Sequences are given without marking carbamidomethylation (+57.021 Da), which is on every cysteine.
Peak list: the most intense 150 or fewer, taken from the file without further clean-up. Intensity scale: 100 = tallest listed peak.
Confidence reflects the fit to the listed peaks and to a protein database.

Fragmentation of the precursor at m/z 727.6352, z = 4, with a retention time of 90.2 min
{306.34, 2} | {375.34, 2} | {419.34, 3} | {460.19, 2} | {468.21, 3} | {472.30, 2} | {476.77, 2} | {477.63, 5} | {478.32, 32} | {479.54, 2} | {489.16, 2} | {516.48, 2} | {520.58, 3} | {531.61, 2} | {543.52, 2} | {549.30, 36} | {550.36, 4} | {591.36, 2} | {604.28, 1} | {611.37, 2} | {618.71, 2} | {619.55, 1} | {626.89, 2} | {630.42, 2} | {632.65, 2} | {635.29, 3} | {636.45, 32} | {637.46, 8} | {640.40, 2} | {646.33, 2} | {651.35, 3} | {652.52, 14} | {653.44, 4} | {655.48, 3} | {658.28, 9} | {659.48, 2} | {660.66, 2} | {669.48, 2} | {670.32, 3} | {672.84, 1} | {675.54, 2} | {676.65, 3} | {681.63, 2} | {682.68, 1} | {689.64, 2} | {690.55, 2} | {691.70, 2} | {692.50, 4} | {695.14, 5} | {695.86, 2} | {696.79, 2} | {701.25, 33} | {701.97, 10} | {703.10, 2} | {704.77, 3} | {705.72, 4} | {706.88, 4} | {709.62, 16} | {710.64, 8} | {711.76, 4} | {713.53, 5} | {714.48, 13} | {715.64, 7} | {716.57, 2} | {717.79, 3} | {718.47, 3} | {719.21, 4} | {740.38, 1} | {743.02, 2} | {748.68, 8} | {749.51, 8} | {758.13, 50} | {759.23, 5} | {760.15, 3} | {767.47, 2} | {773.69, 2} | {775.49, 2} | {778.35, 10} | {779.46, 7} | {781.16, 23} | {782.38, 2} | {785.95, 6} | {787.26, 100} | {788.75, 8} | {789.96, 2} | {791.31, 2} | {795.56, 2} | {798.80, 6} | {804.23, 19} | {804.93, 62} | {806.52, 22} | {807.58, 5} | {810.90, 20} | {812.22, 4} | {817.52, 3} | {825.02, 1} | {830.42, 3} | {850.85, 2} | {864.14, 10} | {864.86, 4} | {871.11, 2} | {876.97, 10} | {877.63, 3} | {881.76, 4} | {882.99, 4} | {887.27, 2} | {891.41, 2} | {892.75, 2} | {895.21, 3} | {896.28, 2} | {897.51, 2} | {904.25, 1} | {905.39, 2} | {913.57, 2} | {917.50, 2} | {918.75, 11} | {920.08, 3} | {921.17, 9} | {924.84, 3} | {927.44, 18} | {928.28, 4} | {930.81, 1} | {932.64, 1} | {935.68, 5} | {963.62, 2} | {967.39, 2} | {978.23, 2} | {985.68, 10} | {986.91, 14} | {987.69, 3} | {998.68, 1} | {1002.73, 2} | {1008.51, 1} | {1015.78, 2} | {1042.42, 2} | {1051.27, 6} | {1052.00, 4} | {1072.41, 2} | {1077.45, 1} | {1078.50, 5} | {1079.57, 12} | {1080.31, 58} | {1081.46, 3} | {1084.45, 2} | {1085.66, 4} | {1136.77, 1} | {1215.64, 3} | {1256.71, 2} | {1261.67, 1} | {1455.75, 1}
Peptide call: SDDTPAK[Label:13C(6)]PSSSGMK[Label:13C(6)]PFLTLEGISAPLDK[Label:13C(6)] (prob. 0.90)
Molecular formula: C108[13C]18H205N31O44S
Share of listed intensity explained: 44%
Bond coverage: 9 of 27
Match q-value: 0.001
Stretches of unproven order: S1-S9, G12-K14, P15-L19, P25-K28
Peak labels:
478.32	y4
549.30	y5
550.36	y5 iso1
636.45	y6
637.46	y6 iso1
701.25	b14(2+)
749.51	y7
758.13	b22(3+)
787.26	b23(3+)
806.52	y8
807.58	y8 iso1
810.90	b24(3+)
905.39	b9
935.68	y9
986.91	b19(2+)
1079.57	b11
1080.31	b21(2+)
1215.64	b24(2+)

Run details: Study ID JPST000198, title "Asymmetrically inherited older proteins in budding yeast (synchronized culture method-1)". Derived from Saccharomyces cerevisiae. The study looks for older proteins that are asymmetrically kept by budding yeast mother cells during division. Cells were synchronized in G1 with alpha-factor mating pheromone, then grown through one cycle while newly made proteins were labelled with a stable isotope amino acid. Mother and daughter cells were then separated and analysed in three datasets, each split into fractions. The sample: material: mother cells; treatment: alpha-factor synchronization; time: one cell cycle after G1 release; fraction: fraction 5. Proteins were subjected to digestion with trypsin. Instrument: LTQ Orbitrap. Fragments were measured at unit resolution, so match them within 0.5 m/z.